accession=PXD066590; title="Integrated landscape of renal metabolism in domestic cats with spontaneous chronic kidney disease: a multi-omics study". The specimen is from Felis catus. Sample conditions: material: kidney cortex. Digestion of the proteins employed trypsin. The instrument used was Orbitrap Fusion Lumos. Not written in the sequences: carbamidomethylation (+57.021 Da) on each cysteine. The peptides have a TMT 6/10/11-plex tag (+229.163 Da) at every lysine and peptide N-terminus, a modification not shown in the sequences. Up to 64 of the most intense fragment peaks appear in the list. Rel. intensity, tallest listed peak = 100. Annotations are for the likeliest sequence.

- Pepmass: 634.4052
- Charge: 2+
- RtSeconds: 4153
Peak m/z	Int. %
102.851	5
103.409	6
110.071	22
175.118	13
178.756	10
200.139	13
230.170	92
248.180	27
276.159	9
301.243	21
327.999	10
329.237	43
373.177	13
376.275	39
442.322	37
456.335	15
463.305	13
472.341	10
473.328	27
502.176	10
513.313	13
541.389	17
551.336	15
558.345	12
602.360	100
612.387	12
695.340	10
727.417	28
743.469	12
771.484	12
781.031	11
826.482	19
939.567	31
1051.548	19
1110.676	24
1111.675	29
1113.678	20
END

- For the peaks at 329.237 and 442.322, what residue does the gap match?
  gap=113.085; residue=leucine or isoleucine (L/I); residue mass=113.084

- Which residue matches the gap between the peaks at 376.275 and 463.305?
  Gap 87.030: serine (S), residue mass 87.032.

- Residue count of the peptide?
  7 amino acid residues.

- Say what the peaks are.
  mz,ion
376.28,y1
463.31,y2
727.42,y4
826.48,y5
939.57,y6
329.24,b1
442.32,b2
541.39,b3
301.24,a1
230.17,intact tag

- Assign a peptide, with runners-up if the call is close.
  VIVTYSK
Match confidence: almost certain

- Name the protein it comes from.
  Insulin like growth factor 2 receptor (IGF2R, A0ABI7ZK70), residues 2076 to 2082.

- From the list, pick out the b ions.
  b1, b2 and b3.